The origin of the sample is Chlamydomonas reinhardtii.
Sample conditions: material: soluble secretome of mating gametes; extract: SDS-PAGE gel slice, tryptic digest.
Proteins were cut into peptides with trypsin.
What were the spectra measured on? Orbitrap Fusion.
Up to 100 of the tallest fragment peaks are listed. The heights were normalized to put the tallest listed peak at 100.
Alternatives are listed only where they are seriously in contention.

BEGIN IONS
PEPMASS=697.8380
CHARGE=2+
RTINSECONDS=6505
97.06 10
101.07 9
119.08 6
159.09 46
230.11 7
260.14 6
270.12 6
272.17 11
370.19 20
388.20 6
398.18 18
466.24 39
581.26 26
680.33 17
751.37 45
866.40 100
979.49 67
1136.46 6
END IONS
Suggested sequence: AGTWIDAVDFSGR - very strong, 99%
Modifications: none | Chemical formula: C62H91N17O20 | Monoisotopic mass: 1393.6626 Da | Error: -0.8 ppm | Intensity explained: 84% | Cleavages seen: 7 of 12 | Protein: Uncharacterized protein (CHLRE_03g204500v5, A0A2K3DZ68) | Taxon: Chlamydomonas reinhardtii
Assigned peaks: 866.40 y8 | 979.49 y9 | 159.09 imm(W) | 751.37 y7 | 466.24 y4 | 581.26 y5 | 398.18 b4-H2O | 680.33 y6 | 101.07 a2 | 230.11 b3